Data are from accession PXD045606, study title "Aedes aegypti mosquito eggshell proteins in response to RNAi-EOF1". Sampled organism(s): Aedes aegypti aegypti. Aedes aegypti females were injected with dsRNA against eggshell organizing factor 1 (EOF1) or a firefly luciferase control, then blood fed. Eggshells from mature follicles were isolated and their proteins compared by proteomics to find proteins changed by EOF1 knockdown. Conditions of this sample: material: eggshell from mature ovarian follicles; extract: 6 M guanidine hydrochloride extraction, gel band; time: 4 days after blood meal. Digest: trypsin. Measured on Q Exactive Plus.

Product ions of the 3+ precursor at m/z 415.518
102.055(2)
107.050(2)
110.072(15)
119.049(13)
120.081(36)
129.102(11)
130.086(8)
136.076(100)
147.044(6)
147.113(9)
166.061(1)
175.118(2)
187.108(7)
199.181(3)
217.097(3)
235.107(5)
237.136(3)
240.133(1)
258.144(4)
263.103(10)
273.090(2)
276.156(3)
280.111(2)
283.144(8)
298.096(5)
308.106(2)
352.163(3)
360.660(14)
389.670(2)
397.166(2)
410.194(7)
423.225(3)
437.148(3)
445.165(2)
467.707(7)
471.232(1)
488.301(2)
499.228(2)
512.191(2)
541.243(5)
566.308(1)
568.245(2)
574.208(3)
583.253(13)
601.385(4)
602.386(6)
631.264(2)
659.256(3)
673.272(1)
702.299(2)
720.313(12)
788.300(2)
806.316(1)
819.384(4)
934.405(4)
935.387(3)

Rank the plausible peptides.
  YFDVHC(cam)FEK (99%)

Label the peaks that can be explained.
102.055 is imm E | 110.072 is imm H | 120.081 is imm F | 129.102 is y1-H2O | 130.086 is y1-NH3 | 136.076 is imm Y | 147.113 is y1 | 235.107 is internal FD-CO | 237.136 is internal VH | 258.144 is y2-H2O | 263.103 is internal FD | 276.156 is y2 | 280.111 is internal C(cam)F-CO | 283.144 is a2 | 298.096 is internal HC(cam) | 308.106 is internal C(cam)F | 352.163 is internal DVH | 360.660 is y5(2+) | 397.166 is internal VHC(cam) | 410.194 is y6(2+) | 423.225 is y3 | 437.148 is internal C(cam)FE | 445.165 is internal HC(cam)F | 467.707 is y7(2+) | 499.228 is internal FDVH | 512.191 is internal DVHC(cam) | 541.243 is y8(2+) | 574.208 is internal HC(cam)FE | 583.253 is y4 | 702.299 is y5-H2O | 720.313 is y5 | 819.384 is y6 | 934.405 is y7

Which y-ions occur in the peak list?
y1, y2, y3, y4, y5, y6, y7 and y8.

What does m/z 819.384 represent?
m/z 819.384: y6, the last 6 residues (VHCFEK), charge 1+.

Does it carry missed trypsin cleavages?
Count: 0.

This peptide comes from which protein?
Vitellogenin-A1 (VGA1, Q16927), residues 2119 to 2127; number of other genes with the same peptide: 3.